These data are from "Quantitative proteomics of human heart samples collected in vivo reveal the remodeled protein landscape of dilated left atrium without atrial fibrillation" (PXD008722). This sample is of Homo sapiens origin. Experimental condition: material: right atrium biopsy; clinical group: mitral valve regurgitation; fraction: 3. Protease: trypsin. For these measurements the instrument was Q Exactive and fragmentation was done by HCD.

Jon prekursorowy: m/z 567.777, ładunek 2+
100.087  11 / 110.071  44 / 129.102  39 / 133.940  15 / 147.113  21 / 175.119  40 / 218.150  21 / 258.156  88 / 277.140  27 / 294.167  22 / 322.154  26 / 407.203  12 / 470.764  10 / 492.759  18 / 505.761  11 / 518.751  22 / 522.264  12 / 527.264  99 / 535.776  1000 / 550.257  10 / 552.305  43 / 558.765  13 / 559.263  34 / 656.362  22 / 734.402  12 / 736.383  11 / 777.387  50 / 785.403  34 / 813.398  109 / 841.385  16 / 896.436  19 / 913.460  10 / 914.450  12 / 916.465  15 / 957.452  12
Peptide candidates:
1) HRVQYEM(+15.99)R (confidence 90%)
Theoretical neutral mass: 1133.5400 Da | Matched intensity: 79% | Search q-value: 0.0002 | Protein: Small ribosomal subunit protein uS10m (MRPS10, P82664) | Residues: 130-137 | Protein's organism: Homo sapiens | Order not fixed by the main ion series: H1-R2, V3-E6
Fragment matches:
100.087  11 "n/a" / 110.071  44 "imm(H)" / 129.102  39 "n/a" / 133.940  15 "n/a" / 147.113  21 "n/a" / 175.119  40 "y1" / 218.150  21 "n/a" / 258.156  88 "y2-64" / 277.140  27 "b2-17" / 294.167  22 "b2" / 322.154  26 "y2" / 407.203  12 "b6(2+)" / 470.764  10 "n/a" / 492.759  18 "n/a" / 505.761  11 "n/a" / 518.751  22 "n/a" / 522.264  12 "n/a" / 527.264  99 "n/a" / 535.776  1000 "p-64(2+)" / 550.257  10 "y4-64" / 552.305  43 "n/a" / 558.765  13 "p-18(2+)" / 559.263  34 "p-17(2+)" / 656.362  22 "n/a" / 734.402  12 "n/a" / 736.383  11 "n/a" / 777.387  50 "y6-64" / 785.403  34 "a6" / 813.398  109 "b6" / 841.385  16 "y6" / 896.436  19 "b7-64" / 913.460  10 "n/a" / 914.450  12 "n/a" / 916.465  15 "n/a" / 957.452  12 "n/a"